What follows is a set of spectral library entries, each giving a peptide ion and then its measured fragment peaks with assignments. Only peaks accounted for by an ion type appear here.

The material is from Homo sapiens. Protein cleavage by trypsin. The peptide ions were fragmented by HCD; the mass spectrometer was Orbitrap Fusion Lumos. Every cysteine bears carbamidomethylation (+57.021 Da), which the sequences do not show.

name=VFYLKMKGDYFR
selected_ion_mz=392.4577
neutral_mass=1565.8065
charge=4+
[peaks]
120.08 [88.26] = F immonium,
136.08 [100.00] = Y immonium,
158.09 [11.52] = y1-NH3,
175.12 [64.70] = y1,
219.15 [6.08] = a2,
322.19 [8.64] = y2,
440.90 [5.51] = y10+++,
489.92 [7.25] = y11+++,
522.77 [20.40] = y8++,
579.31 [29.62] = y9++,
657.29 [25.15] = y5,
660.84 [17.89] = y10++,
785.39 [15.66] = y6,
916.43 [32.21] = y7
END
Confidence: 0.99

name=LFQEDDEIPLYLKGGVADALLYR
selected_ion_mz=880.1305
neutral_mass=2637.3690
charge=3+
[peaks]
120.08 [51.18] = F immonium,
136.08 [17.83] = Y immonium,
175.12 [17.10] = y1,
183.15 [9.11] = internal IP-CO,
211.14 [11.67] = internal IP,
230.11 [5.44] = internal QE-CO,
233.16 [71.86] = a2,
245.08 [8.11] = internal ED,
258.11 [14.12] = internal QE,
261.16 [26.84] = b2,
276.13 [15.12] = internal FQ,
360.10 [15.56] = internal EDD,
373.14 [5.35] = internal QED,
374.21 [22.98] = internal PLY,
389.22 [15.12] = b3,
405.18 [7.55] = internal FQE,
473.19 [6.43] = internal DDEI,
487.29 [11.31] = internal IPLY,
489.15 [8.31] = internal EDDE,
518.26 [5.80] = b4,
581.83 [8.20] = y11++,
582.33 [9.19] = y11++ isotope,
615.38 [9.30] = internal PLYLK,
635.39 [24.83] = y5,
638.38 [8.78] = y12++,
719.90 [12.86] = y13++,
750.42 [6.18] = y6,
821.45 [19.23] = y7,
824.97 [100.00] = y15++,
946.04 [9.06] = y17++,
977.54 [13.61] = y9,
1003.55 [18.18] = y18++,
1034.56 [86.46] = y10,
1061.07 [33.86] = y19++,
1116.58 [10.02] = y20-H2O++,
1125.59 [43.33] = y20++,
1162.66 [40.37] = y11,
1275.74 [25.67] = y12,
1438.81 [9.72] = y13,
1648.93 [42.83] = y15
END
Confidence: 0.99